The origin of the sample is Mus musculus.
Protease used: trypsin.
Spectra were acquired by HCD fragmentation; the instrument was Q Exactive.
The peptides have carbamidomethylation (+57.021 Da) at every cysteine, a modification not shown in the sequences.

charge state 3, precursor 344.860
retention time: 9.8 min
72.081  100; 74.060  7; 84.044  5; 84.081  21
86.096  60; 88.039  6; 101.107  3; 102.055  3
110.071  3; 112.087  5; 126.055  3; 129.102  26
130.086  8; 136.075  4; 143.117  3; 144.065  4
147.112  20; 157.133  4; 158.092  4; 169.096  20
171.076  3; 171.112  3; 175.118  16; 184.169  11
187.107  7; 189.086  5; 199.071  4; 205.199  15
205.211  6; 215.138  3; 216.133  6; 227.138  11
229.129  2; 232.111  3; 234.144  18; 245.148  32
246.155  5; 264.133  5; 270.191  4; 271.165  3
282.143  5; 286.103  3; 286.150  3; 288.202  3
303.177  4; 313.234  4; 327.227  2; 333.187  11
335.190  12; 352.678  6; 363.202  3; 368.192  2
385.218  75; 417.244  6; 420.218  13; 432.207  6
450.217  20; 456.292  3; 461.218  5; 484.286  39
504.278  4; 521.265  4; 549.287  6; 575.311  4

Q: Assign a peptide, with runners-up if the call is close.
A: RLDVVDTSK
Est. probability: 99%

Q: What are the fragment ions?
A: 72.081 -> imm(V) | 74.060 -> y1^2+ | 84.081 -> imm(K-NH3) | 86.096 -> imm(L/I) | 88.039 -> imm(D) | 101.107 -> imm(K) | 112.087 -> imm(R-NH3) | 129.102 -> y1-H2O | 130.086 -> y1-NH3 | 147.112 -> y1 | 171.076 -> int(TS-H2O) | 189.086 -> int(TS) | 216.133 -> y2-H2O | 234.144 -> y2 | 270.191 -> b2 | 335.190 -> y3 | 368.192 -> b3-NH3 | 385.218 -> b3 | 432.207 -> y4-H2O | 450.217 -> y4 | 456.292 -> a4 | 484.286 -> b4 | 549.287 -> y5

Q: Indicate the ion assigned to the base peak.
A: That's imm(V) at m/z 72.081, in other words the immonium ion of valine.

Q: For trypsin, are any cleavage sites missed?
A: 1: after R1.

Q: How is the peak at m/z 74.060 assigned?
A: That peak, m/z 74.060, is y1^2+: the last residue (K), charge 2+.